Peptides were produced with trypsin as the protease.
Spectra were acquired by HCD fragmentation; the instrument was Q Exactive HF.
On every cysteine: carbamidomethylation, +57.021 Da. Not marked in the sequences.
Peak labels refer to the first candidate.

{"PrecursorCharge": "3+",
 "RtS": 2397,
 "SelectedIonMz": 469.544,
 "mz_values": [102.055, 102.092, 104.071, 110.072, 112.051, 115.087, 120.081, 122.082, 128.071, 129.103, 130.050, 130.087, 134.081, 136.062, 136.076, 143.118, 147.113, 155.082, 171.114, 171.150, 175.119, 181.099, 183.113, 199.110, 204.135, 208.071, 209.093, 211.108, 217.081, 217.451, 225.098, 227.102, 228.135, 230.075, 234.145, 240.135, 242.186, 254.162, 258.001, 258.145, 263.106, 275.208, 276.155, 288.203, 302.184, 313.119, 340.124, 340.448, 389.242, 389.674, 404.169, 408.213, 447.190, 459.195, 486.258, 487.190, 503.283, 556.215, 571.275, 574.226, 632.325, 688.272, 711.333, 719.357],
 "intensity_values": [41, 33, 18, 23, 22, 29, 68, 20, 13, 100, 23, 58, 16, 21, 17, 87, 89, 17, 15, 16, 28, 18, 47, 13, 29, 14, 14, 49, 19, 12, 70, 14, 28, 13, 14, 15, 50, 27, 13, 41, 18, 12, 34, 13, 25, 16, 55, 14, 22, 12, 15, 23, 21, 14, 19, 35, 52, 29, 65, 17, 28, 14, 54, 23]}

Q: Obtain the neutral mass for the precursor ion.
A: The value is 1405.610 Da, the product of (m/z − 1.00728) and 3.

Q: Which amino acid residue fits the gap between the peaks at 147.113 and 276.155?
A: They sit 129.042 apart, and that matches glutamate (E) (residue mass 129.043).

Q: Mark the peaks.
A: 147.113 is y1 +K, 276.155 is y2 +E, 389.242 is y3 +L, 503.283 is y4 +N, 632.325 is y5 +E, 719.357 is y6 +S, 225.098 is b2 +SH, 340.124 is b3 +D, 487.190 is b4 +F, 574.226 is b5 +S, 688.272 is b6 +N, 129.103 is y1-18, 130.087 is y1-17, 258.145 is y2-18, 486.258 is y4-17, 556.215 is b5-18, 459.195 is a4, 102.055 is Imm-E, 110.072 is Imm-H, 120.081 is Imm-F

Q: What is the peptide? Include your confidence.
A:
1) SHDFSNSENLEK	0.99

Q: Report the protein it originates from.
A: Protein mono-ADP-ribosyltransferase PARP12 (PARP12, Q9H0J9), residues 198 to 209.

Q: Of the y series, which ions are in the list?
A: y1, y2, y3, y4, y5 and y6.

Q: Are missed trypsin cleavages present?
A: No site was missed.